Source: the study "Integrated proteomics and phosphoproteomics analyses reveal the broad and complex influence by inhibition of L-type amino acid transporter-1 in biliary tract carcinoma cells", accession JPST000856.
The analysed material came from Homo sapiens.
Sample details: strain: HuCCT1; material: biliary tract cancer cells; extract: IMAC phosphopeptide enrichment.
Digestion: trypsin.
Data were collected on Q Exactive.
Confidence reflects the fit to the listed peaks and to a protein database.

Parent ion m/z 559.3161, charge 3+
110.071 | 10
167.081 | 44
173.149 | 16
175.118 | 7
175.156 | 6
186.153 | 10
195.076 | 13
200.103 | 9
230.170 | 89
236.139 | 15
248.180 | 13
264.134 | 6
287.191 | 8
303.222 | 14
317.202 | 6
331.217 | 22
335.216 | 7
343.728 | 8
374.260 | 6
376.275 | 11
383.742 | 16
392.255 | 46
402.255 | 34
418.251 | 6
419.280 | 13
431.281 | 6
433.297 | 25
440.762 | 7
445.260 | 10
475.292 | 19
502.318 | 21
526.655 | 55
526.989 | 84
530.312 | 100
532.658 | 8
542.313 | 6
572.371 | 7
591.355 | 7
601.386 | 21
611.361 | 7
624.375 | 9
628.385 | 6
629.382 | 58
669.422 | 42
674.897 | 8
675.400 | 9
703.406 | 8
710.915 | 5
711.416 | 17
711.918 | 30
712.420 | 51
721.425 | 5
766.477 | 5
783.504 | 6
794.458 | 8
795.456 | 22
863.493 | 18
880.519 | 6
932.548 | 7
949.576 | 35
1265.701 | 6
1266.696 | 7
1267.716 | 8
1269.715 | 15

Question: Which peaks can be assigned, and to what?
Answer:
376.275: y1
433.297: y2
343.728: y4++
783.504: y5
392.255: y5++
331.217: b1
402.255: b2
530.312: b3
629.382: b4
572.371: y3-NH3
669.422: y4-NH3
335.216: y4-NH3++
766.477: y5-NH3
383.742: y5-NH3++
949.576: y7-H3PO4
475.292: y7-H3PO4++
624.375: y10-H3PO4++
795.456: b6-H3PO4
303.222: a1
374.260: a2
502.318: a3
601.386: a4
526.655: precursor-H3PO4+++
200.103: int AQ
230.170: cleaved tag
526.989: precursor-H3PO4+++ iso1

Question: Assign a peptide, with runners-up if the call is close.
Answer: (tmt)-TAQVPS(ph)PPRGK(tmt) (prob. 0.99)

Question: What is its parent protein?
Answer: Apoptotic chromatin condensation inducer in the nucleus (ACIN1, Q9UKV3), residues 999 to 1009.

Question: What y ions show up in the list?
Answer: y1, y2, y4 and y5.

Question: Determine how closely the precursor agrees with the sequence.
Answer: Error in ppm: +2.4 (calculated m/z 559.3147).